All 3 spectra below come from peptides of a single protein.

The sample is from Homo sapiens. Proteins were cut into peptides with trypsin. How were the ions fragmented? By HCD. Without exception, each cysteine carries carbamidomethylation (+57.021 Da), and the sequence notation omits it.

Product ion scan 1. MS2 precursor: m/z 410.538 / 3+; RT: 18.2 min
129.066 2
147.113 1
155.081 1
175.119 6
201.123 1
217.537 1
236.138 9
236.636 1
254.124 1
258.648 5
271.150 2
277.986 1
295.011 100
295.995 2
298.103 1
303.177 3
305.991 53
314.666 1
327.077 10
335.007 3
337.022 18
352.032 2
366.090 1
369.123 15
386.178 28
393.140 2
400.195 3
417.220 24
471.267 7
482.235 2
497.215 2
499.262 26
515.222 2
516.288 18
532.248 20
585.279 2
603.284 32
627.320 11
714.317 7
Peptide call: NRDLQADNQR 99%
Fragment assignments: 175.119: y1+; 254.124: b2-NH3+; 271.150: b2+; 303.177: y2+; 386.178: b3+; 400.195: y3-NH3+; 417.220: y3+; 471.267: a4+; 482.235: b4-NH3+; 499.262: b4+; 515.222: y4-NH3+; 532.248: y4+; 585.279: y5-H2O+; 603.284: y5+; 627.320: b5+; 714.317: y6-NH3+

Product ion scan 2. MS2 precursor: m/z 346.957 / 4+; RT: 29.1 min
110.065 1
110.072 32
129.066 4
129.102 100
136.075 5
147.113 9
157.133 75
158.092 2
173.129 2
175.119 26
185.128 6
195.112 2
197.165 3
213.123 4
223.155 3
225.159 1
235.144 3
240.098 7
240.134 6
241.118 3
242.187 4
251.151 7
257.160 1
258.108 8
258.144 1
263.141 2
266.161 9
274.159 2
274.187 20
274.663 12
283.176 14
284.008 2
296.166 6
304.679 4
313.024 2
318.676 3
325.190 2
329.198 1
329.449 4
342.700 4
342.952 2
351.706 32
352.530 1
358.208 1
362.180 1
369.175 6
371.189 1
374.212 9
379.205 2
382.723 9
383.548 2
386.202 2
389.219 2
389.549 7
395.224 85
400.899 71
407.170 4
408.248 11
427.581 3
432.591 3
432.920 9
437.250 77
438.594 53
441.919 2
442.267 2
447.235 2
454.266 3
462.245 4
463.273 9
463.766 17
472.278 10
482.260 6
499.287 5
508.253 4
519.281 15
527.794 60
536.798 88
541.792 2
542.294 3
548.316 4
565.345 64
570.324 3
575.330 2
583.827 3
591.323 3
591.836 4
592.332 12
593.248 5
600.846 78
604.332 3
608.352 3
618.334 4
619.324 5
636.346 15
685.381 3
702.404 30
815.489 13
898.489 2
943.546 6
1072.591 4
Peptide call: AIKEQLHKYVR 99%
Fragment assignments: 110.072: H immonium; 136.075: Y immonium; 157.133: a2+; 158.092: y1-NH3+; 175.119: y1+; 185.128: b2+; 213.123: b4-NH3++; 223.155: int(LH-CO); 235.144: int(YV-CO); 240.098: int(EQ-H2O); 240.134: int(KE-H2O); 242.187: int(IK); 251.151: int(LH); 257.160: y2-NH3+; 258.108: int(EQ); 258.144: int(KE); 263.141: int(YV); 266.161: int(HK); 274.159: b7+++; 274.187: y2+; 274.663: y4-NH3++; 283.176: y4++; 329.198: y10++++; 342.700: parent-NH3++++; 342.952: parent-NH3++++ M+1; 351.706: y5++; 386.202: int(KEQ); 400.899: y9+++; 408.248: y6++; 437.250: y3+; 438.594: y10+++; 442.267: b4+; 463.766: y7-NH3++; 472.278: y7++; 499.287: int(IKEQ); 508.253: int(EQLH); 527.794: y8-H2O++; 536.798: y8++; 548.316: y4-NH3+; 565.345: y4+; 570.324: b5+; 591.836: y9-H2O++; 592.332: y9-NH3++; 600.846: y9++; 685.381: y5-NH3+; 702.404: y5+; 815.489: y6+; 943.546: y7+; 1072.591: y8+

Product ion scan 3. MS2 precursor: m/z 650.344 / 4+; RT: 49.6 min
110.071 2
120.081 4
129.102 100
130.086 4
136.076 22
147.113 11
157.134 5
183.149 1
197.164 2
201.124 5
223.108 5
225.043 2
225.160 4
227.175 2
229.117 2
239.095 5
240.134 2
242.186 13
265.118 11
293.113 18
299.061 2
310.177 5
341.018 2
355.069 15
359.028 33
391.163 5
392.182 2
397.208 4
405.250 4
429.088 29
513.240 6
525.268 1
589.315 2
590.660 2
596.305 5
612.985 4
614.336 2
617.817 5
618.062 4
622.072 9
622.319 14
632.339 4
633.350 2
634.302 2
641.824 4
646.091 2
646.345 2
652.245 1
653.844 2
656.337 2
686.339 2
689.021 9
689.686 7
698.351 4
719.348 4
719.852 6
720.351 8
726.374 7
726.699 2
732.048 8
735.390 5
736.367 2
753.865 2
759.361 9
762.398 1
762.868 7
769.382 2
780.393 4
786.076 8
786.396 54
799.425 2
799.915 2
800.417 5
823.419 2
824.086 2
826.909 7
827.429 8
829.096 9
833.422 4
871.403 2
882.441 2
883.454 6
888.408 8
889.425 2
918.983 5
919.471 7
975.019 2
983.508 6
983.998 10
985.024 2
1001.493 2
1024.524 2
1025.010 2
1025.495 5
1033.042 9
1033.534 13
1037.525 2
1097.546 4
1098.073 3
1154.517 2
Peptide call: LKYEVEALKEKLEHQ[Deamidated]YAQSYK 99%
Fragment assignments: 110.071: H immonium; 129.102: y1-H2O+; 130.086: y1-NH3+; 136.076: Y immonium; 147.113: y1+; 225.160: b2-NH3+; 242.186: b2+; 310.177: y2+; 392.182: int(YEV); 397.208: y3+; 405.250: b3+; 513.240: y8++; 525.268: y4+; 589.315: y14+++; 596.305: y5+; 612.985: y15+++; 622.072: y20++++; 622.319: y20++++ M+1; 633.350: b5+; 634.302: y10++; 646.091: parent-NH3++++; 646.345: parent-NH3++++ M+1; 689.021: y17+++; 698.351: y11++; 732.048: y18+++; 753.865: y12-H2O++; 759.361: y6+; 762.398: b6+; 762.868: y12++; 786.396: y19+++; 826.909: y13++; 829.096: y20+++; 883.454: y14++; 888.408: y7+; 918.983: y15++; 983.508: y16++; 1024.524: y17-NH3++; 1033.042: y17++; 1097.546: y18++; 1154.517: y9+

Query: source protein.
Nuclear distribution protein nudE-like 1 (NDEL1, Q9GZM8).

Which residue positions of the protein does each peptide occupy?
NRDLQADNQR (62-71), LKYEVEALKEKLEHQYAQSYK (72-92), AIKEQLHKYVR (106-116).

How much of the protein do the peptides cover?
42 of 345 residues covered (12%).